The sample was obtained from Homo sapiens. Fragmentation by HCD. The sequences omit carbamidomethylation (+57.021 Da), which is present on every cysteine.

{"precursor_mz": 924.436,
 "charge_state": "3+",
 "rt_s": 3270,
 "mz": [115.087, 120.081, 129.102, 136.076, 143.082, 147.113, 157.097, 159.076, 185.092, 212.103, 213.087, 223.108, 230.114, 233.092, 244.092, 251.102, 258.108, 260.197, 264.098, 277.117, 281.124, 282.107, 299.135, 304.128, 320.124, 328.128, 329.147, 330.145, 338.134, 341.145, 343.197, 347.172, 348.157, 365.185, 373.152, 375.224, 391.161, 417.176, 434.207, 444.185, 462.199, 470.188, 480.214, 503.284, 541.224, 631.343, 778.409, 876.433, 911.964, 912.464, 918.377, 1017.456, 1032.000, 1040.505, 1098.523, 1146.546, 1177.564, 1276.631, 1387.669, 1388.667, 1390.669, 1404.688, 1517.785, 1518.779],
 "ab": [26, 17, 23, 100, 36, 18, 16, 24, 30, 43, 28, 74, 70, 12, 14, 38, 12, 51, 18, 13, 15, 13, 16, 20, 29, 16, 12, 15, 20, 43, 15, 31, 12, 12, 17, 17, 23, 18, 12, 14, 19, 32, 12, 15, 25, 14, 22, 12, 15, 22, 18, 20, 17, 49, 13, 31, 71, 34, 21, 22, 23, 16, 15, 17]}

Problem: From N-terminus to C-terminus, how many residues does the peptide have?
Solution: Length: 24 residues.

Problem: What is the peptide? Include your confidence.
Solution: AASYSPDQEASFLQVHDFFQQDLK
Est. probability: 0.99
Runners-up: none

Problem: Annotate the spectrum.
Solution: a2+ (115.087), F immonium (120.081), y1-H2O+ (129.102), Y immonium (136.076), b2+ (143.082), y1+ (147.113), int(SP-CO) (157.097), int(AS) (159.076), int(SP) (185.092), b3-H2O+ (212.103), int(PD) (213.087), int(SY-CO) (223.108), b3+ (230.114), int(SY-H2O) (233.092), int(DQ) (244.092), int(SY) (251.102), int(QE) (258.108), y2+ (260.197), int(SYS-H2O) (320.124), int(QEA) (329.147), int(YSP-H2O) (330.145), int(SYS) (338.134), int(PDQ) (341.145), int(YSP) (348.157), y3+ (375.224), b5-H2O+ (462.199), int(PDQE) (470.188), b5+ (480.214), y4+ (503.284), int(PDQEA) (541.224), y5+ (631.343), y6+ (778.409), y14++ (876.433), y15++ (911.964), y15++ iso1 (912.464), y17-NH3++ (1032.000), y8+ (1040.505), y19++ (1146.546), y9+ (1177.564), y10+ (1276.631), y11-NH3+ (1387.669), y11-NH3+ iso1 (1388.667), y11+ (1404.688), y12+ (1517.785), y12+ iso1 (1518.779)

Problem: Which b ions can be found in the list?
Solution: b2, b3 and b5.

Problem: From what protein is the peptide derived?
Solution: Voltage-dependent calcium channel gamma-4 subunit (CACNG4, Q9UBN1), residues 289 to 312.

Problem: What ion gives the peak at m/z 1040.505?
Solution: m/z: 1040.505 | Ion: y8+ | Description: the last 8 residues (DFFQQDLK), charge 1+